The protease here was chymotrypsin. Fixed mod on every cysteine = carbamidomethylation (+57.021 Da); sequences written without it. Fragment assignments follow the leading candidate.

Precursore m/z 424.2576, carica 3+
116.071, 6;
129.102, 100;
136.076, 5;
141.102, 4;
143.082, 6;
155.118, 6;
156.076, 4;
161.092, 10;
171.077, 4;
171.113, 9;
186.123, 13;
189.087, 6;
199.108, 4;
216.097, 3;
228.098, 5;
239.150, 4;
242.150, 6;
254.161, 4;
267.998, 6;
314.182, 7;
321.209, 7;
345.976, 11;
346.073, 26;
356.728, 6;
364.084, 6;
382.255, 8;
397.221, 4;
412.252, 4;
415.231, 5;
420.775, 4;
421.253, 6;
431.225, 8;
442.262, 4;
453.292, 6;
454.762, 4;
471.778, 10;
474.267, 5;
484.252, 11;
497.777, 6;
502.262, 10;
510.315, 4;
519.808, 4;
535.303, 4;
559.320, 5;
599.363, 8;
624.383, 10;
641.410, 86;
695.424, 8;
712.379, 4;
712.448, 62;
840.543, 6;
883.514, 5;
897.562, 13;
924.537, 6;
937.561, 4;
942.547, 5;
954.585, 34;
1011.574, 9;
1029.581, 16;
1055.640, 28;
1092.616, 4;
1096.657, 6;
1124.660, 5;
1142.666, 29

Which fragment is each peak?
641.410 [y5], 321.209 [y5++], 712.448 [y6], 356.728 [y6++], 840.543 [y7], 420.775 [y7++], 897.562 [y8], 954.585 [y9], 1055.640 [y10], 1142.666 [y11], 431.225 [b5], 559.320 [b6], 883.514 [b9], 442.262 [b9++], 242.150 [y2-H2O], 624.383 [y5-NH3], 695.424 [y6-NH3], 937.561 [y9-NH3], 519.808 [y10-NH3++], 1124.660 [y11-H2O], 199.108 [b2-NH3], 161.092 [int. ST-CO], 171.077 [int. ST-H2O], 186.123 [int. GK], 189.087 [int. ST], 216.097 [int. TGG], 254.161 [int. PR], 314.182 [int. GGKA], 382.255 [int. PRK], 453.292 [int. KAPR], 510.315 [int. PRKQ]

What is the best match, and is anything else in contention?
{"KSTGGKAPRKQL": "almost certain"}

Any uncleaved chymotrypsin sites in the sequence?
Count: 0.

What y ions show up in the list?
y5, y6, y7, y8, y9, y10 and y11.

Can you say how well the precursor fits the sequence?
That is an error of -0.6 ppm, since the calculated m/z is 424.2578.

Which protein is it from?
Histone H3.3 type 1 (his-71, Q10453), residues 10 to 21 (shared; other genes: 3).